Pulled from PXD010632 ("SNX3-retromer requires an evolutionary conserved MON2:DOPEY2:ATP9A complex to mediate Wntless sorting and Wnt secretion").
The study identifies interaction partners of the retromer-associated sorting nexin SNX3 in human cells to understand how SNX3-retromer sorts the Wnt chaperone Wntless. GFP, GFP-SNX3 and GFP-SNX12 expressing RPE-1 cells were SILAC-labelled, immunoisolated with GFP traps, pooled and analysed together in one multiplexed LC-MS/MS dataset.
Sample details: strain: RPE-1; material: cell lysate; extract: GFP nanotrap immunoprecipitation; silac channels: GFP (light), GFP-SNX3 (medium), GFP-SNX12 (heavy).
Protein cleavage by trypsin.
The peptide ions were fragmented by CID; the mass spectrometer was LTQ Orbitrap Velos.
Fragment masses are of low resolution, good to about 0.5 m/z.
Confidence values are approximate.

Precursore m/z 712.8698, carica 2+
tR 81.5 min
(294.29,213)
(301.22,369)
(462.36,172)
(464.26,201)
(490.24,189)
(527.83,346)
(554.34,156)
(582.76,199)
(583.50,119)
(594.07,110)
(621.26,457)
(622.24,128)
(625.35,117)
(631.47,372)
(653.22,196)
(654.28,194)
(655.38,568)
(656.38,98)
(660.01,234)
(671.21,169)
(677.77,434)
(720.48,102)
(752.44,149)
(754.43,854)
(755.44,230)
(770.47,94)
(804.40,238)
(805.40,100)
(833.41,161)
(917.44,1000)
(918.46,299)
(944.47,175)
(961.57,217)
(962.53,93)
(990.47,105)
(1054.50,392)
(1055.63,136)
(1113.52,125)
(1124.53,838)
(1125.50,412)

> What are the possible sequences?
ELQHYVTMELR[Label:13C(6)] [99%]

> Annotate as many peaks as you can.
294.29  y2
490.24  b4-H2O
527.83  y8(2+)
554.34  y4
653.22  b5-H2O
655.38  y5
656.38  y5 13C
671.21  b5
752.44  b6-H2O
754.43  y6
755.44  y6 13C
770.47  b6
917.44  y7
918.46  y7 13C
1054.50  y8
1055.63  y8 13C
1113.52  b9-H2O

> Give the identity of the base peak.
The annotation at m/z 917.44 is y7, which stands for the last 7 residues (YVTMELR), charge 1+.

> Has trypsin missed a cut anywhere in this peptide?
No missed cleavages.

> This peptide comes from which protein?
Serine/threonine-protein kinase mTOR (MTOR, P42345), residues 43 to 53.

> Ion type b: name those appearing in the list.
b5 and b6.